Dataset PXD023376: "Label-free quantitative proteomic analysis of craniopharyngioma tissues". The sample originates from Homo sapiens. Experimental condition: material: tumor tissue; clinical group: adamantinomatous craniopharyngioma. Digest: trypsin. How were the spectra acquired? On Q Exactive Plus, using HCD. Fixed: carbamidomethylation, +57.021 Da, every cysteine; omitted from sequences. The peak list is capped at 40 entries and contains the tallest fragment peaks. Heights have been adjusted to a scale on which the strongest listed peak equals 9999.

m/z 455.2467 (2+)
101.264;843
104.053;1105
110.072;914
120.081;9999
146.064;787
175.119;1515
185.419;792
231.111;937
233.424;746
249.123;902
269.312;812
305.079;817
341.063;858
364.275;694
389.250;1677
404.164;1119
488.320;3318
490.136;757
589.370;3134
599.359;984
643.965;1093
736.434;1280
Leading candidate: (ac)-MFTVLTR
ID confidence: firm, 99%
Modifications: acetylation on the N-terminus
Molecular formula: C41H68N10O11S
Theoretical neutral mass: 908.4790 Da
Matched intensity: 73%
Backbone bonds with an ion: 5 of 6
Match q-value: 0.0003
Residues the ladder does not order: L5-T6
Ions assigned: 175.119 (y1+); 389.250 (y3+); 488.320 (y4+); 589.370 (y5+); 736.434 (y6+); 404.164 (b3-H2O+); 146.064 (a1+); 231.111 (internal FT-H2O); 249.123 (internal FT); 104.053 (Imm-M); 120.081 (Imm-F)